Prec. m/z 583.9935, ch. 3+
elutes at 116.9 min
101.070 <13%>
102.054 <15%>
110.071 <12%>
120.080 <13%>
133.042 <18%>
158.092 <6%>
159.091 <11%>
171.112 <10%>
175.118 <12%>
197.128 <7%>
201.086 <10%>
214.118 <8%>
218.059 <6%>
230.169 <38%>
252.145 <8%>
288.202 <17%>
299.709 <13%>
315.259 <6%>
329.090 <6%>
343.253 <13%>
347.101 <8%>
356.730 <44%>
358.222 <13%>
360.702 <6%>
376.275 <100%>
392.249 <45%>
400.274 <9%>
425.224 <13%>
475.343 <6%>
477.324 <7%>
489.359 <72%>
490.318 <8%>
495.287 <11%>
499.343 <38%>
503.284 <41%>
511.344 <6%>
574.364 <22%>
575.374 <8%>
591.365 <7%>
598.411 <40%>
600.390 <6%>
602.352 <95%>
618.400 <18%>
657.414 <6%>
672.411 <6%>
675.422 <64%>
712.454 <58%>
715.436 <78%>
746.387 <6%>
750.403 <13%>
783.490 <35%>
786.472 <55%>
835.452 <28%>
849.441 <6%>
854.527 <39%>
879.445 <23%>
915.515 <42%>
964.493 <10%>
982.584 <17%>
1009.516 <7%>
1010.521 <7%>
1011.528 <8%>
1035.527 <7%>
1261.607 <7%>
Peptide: (tmt)-LC(cam)VIAEC(cam)GELK(tmt)
Probability correct: 99%
Runners-up: none close
Molecular formula: C70[13C]8H134N16[15N]2O22S2; Error: +0.9 ppm; Share of listed intensity explained: 54%; Cleavages seen: 10 of 10; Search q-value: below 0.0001; Protein: Peptidyl-prolyl cis-trans isomerase D (PPID, G3XEW7); Precursor neutral mass: 1748.959 Da; Residues whose order the peaks leave open: none
Peaks accounted for: 102.054 (immonium E); 133.042 (immonium C(cam)); 201.086 (internal-AE); 218.059 (internal-C(cam)G); 230.169 (cleaved tag); 315.259 (a1); 329.090 (internal-EC(cam)G-H2O); 343.253 (b1); 347.101 (internal-EC(cam)G); 376.275 (y1); 489.359 (y2); 503.284 (b2); 600.390 (y3-H2O); 602.352 (b3); 618.400 (y3); 657.414 (y4-H2O); 675.422 (y4); 715.436 (b4); 786.472 (b5); 835.452 (y5); 915.515 (b6); 964.493 (y6); 1035.527 (y7); 1261.607 (b9)

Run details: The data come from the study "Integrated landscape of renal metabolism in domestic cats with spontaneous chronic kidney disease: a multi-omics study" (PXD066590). Species: Felis catus. The protease here was trypsin. The mass spectrometer used for acquisition was Orbitrap Fusion Lumos.